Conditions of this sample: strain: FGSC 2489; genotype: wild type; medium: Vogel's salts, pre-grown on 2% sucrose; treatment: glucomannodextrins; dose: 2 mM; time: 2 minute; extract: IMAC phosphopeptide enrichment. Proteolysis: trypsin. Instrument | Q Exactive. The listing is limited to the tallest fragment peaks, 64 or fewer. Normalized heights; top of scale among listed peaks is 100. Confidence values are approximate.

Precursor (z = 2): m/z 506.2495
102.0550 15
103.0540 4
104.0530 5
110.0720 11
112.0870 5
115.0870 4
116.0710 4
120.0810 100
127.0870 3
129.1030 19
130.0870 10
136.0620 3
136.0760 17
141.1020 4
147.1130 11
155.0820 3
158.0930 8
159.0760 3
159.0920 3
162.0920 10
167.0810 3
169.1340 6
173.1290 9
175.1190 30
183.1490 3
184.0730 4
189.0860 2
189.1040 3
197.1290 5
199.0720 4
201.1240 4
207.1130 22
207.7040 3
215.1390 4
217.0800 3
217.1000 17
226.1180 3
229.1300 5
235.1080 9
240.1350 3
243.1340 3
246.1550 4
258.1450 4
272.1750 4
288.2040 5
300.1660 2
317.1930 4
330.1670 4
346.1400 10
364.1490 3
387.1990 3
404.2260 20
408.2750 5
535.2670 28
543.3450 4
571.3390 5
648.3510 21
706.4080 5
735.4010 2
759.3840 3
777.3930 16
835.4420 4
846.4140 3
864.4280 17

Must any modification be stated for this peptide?
No modifications to list.

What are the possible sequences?
FSELMSAAR, probability 0.99

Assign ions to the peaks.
[(175.1190, "y1"), (246.1550, "y2"), (317.1930, "y3"), (404.2260, "y4"), (535.2670, "y5"), (648.3510, "y6"), (777.3930, "y7"), (864.4280, "y8"), (235.1080, "b2"), (364.1490, "b3"), (158.0930, "y1-NH3"), (229.1300, "y2-NH3"), (300.1660, "y3-NH3"), (387.1990, "y4-NH3"), (759.3840, "y7-H2O"), (846.4140, "y8-H2O"), (217.1000, "b2-H2O"), (346.1400, "b3-H2O"), (207.1130, "a2"), (159.0760, "internal SA"), (189.0860, "internal SE-CO"), (199.0720, "internal SE-H2O"), (215.1390, "internal EL-CO"), (217.0800, "internal SE"), (243.1340, "internal EL"), (330.1670, "internal SEL"), (102.0550, "imm(E)"), (104.0530, "imm(M)"), (112.0870, "imm(R-NH3)"), (120.0810, "imm(F)")]

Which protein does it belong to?
ATP synthase subunit 5, mitochondrial (atp-5, Q9P602), residues 133 to 141.

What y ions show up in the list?
y1, y2, y3, y4, y5, y6, y7 and y8.